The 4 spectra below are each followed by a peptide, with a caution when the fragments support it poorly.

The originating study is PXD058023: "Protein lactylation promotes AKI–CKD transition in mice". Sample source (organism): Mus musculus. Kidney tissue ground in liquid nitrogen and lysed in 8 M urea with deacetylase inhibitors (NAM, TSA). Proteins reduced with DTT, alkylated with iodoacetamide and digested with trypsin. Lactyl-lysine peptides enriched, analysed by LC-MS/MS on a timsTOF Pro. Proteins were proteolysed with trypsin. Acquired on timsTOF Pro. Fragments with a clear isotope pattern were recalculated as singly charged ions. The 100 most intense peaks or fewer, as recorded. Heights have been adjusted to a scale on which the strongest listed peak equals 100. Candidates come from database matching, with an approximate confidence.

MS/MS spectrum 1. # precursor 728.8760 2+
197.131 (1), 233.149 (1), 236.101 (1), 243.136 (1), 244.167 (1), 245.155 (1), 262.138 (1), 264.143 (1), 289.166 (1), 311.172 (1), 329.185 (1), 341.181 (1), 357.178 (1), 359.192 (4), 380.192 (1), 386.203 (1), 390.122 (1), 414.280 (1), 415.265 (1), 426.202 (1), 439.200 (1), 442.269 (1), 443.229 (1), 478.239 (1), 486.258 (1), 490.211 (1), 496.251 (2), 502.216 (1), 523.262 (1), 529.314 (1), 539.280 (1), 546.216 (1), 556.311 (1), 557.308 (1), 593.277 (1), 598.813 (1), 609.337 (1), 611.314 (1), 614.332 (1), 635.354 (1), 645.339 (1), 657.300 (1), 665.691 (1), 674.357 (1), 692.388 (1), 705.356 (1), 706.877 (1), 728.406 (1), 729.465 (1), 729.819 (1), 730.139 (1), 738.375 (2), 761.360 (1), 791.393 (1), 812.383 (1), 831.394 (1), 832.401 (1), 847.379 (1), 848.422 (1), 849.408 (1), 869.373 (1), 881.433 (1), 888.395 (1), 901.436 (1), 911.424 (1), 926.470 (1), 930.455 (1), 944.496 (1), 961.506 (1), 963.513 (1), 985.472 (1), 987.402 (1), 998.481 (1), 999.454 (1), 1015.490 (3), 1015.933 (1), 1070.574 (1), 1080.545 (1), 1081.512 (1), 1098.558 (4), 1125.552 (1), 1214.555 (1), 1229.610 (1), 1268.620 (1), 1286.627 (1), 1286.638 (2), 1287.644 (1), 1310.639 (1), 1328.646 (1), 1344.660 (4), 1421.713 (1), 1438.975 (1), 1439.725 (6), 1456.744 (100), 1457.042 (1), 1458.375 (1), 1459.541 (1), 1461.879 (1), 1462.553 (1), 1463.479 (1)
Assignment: LGGK[hydroxyisobutyryl]NYELHPDK (0.35); another sequence or form (0.65)
Ions assigned: 262.138 -> y2 | 359.192 -> y3 | 496.251 -> y4 | 609.337 -> y5 | 738.375 -> y6 | 901.436 -> y7 | 1015.490 -> y8 | 1229.610 -> y9 | 1286.638 -> y10 | 442.269 -> b4 | 556.311 -> b5 | 848.422 -> b7 | 961.506 -> b8 | 1098.558 -> b9 | 1310.639 -> b11 | 341.181 -> y3-H2O | 478.239 -> y4-H2O | 1268.620 -> y10-H2O | 539.280 -> b5-NH3 | 831.394 -> b7-NH3 | 1080.545 -> b9-H2O | 1456.744 -> p | 1287.644 -> y10 iso1

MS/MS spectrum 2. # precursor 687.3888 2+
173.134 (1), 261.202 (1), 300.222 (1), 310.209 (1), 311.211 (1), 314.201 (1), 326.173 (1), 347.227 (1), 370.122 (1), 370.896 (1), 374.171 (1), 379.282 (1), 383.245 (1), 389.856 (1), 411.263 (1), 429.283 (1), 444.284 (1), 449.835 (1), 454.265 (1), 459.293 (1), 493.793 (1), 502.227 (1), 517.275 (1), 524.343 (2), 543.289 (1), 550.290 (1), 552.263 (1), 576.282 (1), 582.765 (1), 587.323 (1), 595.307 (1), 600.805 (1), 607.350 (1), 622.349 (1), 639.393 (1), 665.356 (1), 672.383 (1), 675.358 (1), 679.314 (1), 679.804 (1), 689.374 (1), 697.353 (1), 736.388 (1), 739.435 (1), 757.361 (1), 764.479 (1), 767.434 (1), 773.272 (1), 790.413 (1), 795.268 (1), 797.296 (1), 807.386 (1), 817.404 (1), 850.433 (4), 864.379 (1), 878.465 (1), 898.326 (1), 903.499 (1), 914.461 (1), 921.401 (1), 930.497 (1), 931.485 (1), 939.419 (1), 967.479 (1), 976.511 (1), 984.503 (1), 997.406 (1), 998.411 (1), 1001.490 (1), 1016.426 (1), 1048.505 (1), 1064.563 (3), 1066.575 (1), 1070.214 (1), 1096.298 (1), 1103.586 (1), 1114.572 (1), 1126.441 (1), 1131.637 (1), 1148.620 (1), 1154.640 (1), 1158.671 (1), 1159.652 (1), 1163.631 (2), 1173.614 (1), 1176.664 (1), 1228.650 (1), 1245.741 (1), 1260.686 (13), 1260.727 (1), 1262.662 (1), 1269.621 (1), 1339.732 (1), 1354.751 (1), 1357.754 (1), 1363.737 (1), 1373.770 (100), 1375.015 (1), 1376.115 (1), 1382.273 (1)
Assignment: LPVK[hydroxyisobutyryl]NEYPSIK (0.90)
Elemental formula: C64H104N14O19 | Explained intensity: 81% | Bonds covered: 9 of 10 | From protein: NPC intracellular cholesterol transporter 2 (Npc2, Q9Z0J0)
Ions assigned: 347.227 -> y3 | 444.284 -> y4 | 607.350 -> y5 | 736.388 -> y6 | 850.433 -> y7 | 1064.563 -> y8 | 1163.631 -> y9 | 1260.686 -> y10 | 310.209 -> b3 | 524.343 -> b4 | 767.434 -> b6 | 930.497 -> b7 | 1114.572 -> b9 | 739.435 -> a6 | 1373.770 -> p

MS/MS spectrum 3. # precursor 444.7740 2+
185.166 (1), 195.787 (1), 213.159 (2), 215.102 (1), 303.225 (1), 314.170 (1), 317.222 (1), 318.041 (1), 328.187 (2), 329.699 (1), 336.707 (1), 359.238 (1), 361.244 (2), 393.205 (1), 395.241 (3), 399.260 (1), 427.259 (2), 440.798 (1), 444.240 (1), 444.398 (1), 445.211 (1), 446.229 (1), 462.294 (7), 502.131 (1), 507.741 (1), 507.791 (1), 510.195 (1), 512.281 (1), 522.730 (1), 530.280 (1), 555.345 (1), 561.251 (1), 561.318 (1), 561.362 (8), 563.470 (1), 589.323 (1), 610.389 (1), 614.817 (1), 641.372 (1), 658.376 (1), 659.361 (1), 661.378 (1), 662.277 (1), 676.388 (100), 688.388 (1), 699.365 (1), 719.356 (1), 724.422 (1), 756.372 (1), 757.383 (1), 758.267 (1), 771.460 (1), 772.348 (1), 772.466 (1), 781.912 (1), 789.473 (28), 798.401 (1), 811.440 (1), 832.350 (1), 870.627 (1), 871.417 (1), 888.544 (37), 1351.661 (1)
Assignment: VLDVTK[hydroxyisobutyryl]K (0.90)
Elemental formula: C40H73N9O13 | Explained intensity: 90% | Bonds covered: 5 of 6 | From protein: Dehydrogenase/reductase SDR family member 6 (Bdh2, Q8JZV9)
Ions assigned: 361.244 -> y2 | 462.294 -> y3 | 561.362 -> y4 | 676.388 -> y5 | 789.473 -> y6 | 395.241 -> y6^2+ | 213.159 -> b2 | 328.187 -> b3 | 427.259 -> b4 | 658.376 -> y5-H2O | 659.361 -> y5-NH3 | 771.460 -> y6-H2O | 724.422 -> b6-H2O | 185.166 -> a2 | 399.260 -> a4 | 888.544 -> p | 215.102 -> int(DV) | 530.280 -> int(DVTK[hydroxyisobutyryl])

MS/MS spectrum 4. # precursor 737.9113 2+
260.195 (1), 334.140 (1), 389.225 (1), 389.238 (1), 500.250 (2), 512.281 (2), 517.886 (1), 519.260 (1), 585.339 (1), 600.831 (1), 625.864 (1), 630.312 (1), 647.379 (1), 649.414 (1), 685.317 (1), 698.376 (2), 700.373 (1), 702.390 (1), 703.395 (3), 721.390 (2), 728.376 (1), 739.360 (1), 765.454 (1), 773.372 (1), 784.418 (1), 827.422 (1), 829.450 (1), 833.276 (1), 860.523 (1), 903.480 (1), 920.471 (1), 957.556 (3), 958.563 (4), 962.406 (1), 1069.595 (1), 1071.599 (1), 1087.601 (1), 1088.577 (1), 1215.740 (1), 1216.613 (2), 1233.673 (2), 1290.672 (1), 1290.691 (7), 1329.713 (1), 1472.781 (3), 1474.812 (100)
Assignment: ALGFEPKK[hydroxyisobutyryl]EEIK (0.25); ALGFEPK[hydroxyisobutyryl]KEEIK (0.15); another sequence or form (0.60)
Ions assigned (first sequence): 260.195 -> y2 | 389.238 -> y3 | 860.523 -> y6 | 1233.673 -> y9 | 1290.691 -> y10 | 702.390 -> y11^2+ | 389.225 -> b4 | 957.556 -> b8 | 1069.595 -> y8-NH3 | 500.250 -> b5-H2O | 1474.812 -> p